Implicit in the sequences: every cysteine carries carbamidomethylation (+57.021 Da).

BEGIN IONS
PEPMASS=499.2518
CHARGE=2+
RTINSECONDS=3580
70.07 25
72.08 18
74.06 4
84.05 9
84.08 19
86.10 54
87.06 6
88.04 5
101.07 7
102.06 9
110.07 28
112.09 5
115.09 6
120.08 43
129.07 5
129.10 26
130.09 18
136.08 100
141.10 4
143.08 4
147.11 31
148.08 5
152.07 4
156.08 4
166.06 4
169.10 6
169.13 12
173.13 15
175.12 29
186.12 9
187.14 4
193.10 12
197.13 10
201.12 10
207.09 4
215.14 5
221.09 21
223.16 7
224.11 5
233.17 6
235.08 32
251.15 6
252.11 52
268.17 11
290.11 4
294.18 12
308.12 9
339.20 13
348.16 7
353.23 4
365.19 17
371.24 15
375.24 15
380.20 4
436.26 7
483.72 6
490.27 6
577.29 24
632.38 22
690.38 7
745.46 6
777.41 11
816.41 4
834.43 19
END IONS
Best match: YGSLSDSLR [0.99]
Elemental formula: C42H68N12O16 | Matched intensity: 36% | Cleavages seen: 6 of 8 | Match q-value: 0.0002 | Species: Caenorhabditis elegans | Neutral mass: 996.489 Da
Labelled peaks: 86.10 -> immonium L/I; 88.04 -> immonium D; 112.09 -> immonium R-NH3; 136.08 -> immonium Y; 175.12 -> y1; 193.10 -> a2; 221.09 -> b2; 290.11 -> b3-H2O; 308.12 -> b3; 375.24 -> y3; 380.20 -> y7-H2O^2; 577.29 -> y5; 690.38 -> y6; 777.41 -> y7; 816.41 -> y8-H2O; 834.43 -> y8

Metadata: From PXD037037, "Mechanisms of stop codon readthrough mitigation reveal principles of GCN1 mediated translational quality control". The study covers Caenorhabditis elegans and Homo sapiens. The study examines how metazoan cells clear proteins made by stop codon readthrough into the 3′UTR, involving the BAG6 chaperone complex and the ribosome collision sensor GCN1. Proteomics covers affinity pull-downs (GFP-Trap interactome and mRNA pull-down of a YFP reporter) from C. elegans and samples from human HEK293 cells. Digestion protease: trypsin. The instrument was Q Exactive HF, and the fragmentation method was HCD.